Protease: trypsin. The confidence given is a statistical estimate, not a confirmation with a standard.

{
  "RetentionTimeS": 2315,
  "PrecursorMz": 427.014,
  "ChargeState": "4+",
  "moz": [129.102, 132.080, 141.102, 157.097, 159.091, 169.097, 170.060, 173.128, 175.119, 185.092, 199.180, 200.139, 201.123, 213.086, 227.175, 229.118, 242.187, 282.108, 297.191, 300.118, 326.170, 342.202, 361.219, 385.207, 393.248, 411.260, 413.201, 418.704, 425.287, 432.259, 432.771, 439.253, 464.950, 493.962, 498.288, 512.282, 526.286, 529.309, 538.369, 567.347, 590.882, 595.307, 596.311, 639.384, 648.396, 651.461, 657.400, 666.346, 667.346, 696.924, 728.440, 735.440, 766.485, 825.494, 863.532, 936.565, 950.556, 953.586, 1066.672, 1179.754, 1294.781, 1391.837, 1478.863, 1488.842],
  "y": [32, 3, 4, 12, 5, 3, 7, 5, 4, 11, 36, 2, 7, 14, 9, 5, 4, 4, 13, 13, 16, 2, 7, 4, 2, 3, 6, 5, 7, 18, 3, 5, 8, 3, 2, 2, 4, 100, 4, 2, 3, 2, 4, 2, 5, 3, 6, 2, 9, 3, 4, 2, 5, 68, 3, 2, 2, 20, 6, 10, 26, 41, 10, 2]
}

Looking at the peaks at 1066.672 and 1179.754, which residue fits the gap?
A residue mass of 113.084, that of leucine or isoleucine (L/I), matches the observed gap of 113.082.

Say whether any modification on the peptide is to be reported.
No modification to report.

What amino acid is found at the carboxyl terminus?
Arginine (R)

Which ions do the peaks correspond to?
175.119  y1 +R
361.219  y3 +SV
432.259  y4 +A
529.309  y5 +P
657.400  y6 +K
728.440  y7 +A
825.494  y8 +P
953.586  y9 +K
1066.672  y10 +I
1179.754  y11 +L
1294.781  y12 +D
1391.837  y13 +P
1478.863  y14 +S
227.175  b2 +LL
411.260  b4 +SP
526.286  b5 +D
512.282  y5-NH3
936.565  y9-NH3
393.248  b4-H2O
199.180  a2
498.288  a5
141.102  int PA-CO
157.097  int SP-CO
169.097  int PA
173.128  int LS-CO
185.092  int SP
200.139  int AK
201.123  int LS
213.086  int PD
229.118  int DL
242.187  int IK
282.108  int SPD-H2O
297.191  int KPA
300.118  int SPD
326.170  int PDL
342.202  int DLI
413.201  int LSPD
425.287  int KPAK
439.253  int PDLI
567.347  int PDLIK

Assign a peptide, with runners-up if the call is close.
LLSPDLIKPAKPASVR
Confidence: 99%